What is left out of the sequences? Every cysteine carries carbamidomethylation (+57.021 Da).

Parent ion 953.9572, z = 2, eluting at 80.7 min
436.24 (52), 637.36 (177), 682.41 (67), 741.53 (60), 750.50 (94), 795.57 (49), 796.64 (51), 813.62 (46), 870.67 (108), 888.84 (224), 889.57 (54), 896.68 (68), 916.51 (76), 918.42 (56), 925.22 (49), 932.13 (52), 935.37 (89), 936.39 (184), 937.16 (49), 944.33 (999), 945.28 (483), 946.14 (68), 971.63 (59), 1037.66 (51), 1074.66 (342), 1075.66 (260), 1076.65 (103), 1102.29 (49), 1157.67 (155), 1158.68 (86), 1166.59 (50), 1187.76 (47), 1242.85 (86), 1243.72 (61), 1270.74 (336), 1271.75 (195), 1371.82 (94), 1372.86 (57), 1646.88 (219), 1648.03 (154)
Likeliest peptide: RLASPSEETWITCDNK - fairly confident
Modifications: only the fixed ones | Elemental formula: C80H127N23O29S | Theoretical neutral mass: 1905.8891 Da | Precursor error: +5.6 ppm | Backbone bonds with an ion: 7 of 15 | Protein match: Scavenger receptor cysteine-rich type 1 protein M130 (CD163, Q86VB7) | Taxon: Homo sapiens | Precursor neutral mass: 1905.900 Da
Marked peaks: 637.36 [y5+], 741.53 [b7+], 750.50 [y6+], 870.67 [b8+], 918.42 [y7-H2O+], 936.39 [y7+], 971.63 [b9+], 1037.66 [y8+], 1157.67 [b10+], 1158.68 [b10+ 13C], 1166.59 [y9+], 1242.85 [a11+], 1270.74 [b11+], 1271.75 [b11+ 13C], 1371.82 [b12+], 1372.86 [b12+ 13C], 1646.88 [b14+], 1648.03 [b14+ 13C]

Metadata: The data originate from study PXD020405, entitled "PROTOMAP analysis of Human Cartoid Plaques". Sampled organism(s): Homo sapiens. Experimental condition: material: carotid atherosclerotic plaque tissue; clinical group: carotid atherosclerosis; method: SDS-PAGE in-gel tryptic digest, label-free LC-MS/MS; fraction: gel band 3. The proteins had been digested by trypsin. Frag. method: CID. Expect fragment mass errors of up to 0.5 m/z.